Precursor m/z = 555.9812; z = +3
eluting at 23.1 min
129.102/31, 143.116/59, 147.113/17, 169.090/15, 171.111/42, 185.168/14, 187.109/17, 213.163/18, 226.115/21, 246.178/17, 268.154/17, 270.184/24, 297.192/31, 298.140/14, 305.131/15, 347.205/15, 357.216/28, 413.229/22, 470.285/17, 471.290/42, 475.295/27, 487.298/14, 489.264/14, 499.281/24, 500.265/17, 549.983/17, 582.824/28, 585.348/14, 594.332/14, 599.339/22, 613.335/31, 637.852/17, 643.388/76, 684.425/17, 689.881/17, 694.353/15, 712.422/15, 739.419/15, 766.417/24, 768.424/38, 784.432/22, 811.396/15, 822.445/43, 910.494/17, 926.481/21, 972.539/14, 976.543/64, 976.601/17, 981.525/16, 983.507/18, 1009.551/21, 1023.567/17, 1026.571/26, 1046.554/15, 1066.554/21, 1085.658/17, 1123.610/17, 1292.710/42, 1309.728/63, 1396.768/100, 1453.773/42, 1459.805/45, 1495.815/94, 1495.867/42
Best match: LVGSSHLLTDPAKTAR
Chance of being right: 90%
Modified residues: none; Calculated monoisotopic mass: 1664.9210 Da; Precursor error: +0.5 ppm; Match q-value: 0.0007; Protein match: Quinone-dependent D-lactate dehydrogenase (dld, P06149)
Fragment ions: 185.168 a2; 213.163 b2; 270.184 b3; 297.192 PAK internal; 347.205 y3; 357.216 b4; 475.295 y4; 549.983 parent-H2O+++; 643.388 y6; 689.881 y13-H2O++; 768.424 y15-NH3++; 972.539 y9; 1023.567 b10; 1292.710 y12-NH3; 1309.728 y12; 1396.768 y13; 1453.773 y14

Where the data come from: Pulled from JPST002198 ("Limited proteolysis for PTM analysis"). Cleaved with trypsin. The mass spectrometer used for acquisition was TripleTOF 5600.